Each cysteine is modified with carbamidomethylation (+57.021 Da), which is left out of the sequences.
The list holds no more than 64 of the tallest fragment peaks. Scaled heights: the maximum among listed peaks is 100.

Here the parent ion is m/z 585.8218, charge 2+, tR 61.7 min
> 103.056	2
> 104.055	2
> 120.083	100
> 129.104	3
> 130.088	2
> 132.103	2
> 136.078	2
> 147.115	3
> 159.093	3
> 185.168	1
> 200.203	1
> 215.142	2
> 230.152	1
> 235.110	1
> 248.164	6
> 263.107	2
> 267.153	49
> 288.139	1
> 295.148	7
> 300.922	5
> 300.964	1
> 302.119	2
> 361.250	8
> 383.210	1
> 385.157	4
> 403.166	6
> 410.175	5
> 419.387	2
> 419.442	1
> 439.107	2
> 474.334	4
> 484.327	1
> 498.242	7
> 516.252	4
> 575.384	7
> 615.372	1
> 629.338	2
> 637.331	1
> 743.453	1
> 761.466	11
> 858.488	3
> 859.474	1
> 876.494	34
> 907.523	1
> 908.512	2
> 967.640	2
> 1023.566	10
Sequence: FFDWTLLTK (99%)
Precursor mass error: +14.5 ppm
Share of listed intensity explained: 87%
Backbone bonds with an ion: 8 of 8
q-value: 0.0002
Protein's organism: Carnobacterium maltaromaticum
Labelled peaks:
147.115	y1
248.164	y2
361.250	y3
474.334	y4
575.384	y5
761.466	y6
876.494	y7
1023.566	y8
295.148	b2
410.175	b3
129.104	y1-H2O
130.088	y1-NH3
230.152	y2-H2O
743.453	y6-H2O
858.488	y7-H2O
859.474	y7-NH3
267.153	a2
215.142	internal TL
235.110	internal FD-CO
263.107	internal FD
288.139	internal WT
302.119	internal DW
385.157	internal DWT-H2O
403.166	internal DWT
516.252	internal DWTL
120.083	F immonium
159.093	W immonium

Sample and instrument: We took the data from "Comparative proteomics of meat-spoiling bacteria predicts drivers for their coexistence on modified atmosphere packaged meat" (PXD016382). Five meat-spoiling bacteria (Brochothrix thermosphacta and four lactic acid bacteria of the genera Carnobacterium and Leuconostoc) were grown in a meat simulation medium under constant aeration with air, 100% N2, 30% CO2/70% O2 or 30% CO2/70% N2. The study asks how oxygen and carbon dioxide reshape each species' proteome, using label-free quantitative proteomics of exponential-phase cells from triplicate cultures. For digestion, trypsin was used. Acquisition details: instrument Q Exactive HF-X, fragmentation HCD.